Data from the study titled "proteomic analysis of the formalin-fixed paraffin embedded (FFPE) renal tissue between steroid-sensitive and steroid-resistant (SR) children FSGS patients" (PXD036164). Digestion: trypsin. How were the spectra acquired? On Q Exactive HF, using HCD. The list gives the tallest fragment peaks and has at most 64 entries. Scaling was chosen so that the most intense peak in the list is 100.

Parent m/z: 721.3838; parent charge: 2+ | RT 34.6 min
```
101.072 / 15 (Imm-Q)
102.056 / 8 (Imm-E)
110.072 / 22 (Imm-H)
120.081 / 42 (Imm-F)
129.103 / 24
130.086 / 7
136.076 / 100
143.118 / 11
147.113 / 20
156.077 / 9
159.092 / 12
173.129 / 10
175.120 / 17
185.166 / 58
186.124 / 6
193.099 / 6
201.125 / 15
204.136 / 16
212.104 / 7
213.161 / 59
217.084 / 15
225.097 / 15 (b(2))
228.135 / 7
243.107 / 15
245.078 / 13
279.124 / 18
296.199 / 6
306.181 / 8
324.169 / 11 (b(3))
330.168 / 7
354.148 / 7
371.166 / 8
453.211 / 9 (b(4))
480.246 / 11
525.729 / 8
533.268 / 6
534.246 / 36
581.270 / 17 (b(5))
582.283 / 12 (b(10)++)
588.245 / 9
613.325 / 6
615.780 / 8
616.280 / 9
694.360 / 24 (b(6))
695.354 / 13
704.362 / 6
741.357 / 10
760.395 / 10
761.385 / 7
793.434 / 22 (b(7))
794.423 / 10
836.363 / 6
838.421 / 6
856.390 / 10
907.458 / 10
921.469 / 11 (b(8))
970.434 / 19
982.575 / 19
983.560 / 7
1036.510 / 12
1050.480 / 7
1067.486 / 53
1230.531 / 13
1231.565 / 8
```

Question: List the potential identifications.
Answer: SHVEQLVQNQFI (very high)
Probable co-eluting peptide: VLYPNDNFFEGK/2 at m/z 721.86, with y(1) (147.11), y(2) (204.14), b(2) (213.16), y(4) (480.25), y(6) (741.36), y(7) (856.39), y(8) (970.43), y(9) (1067.49)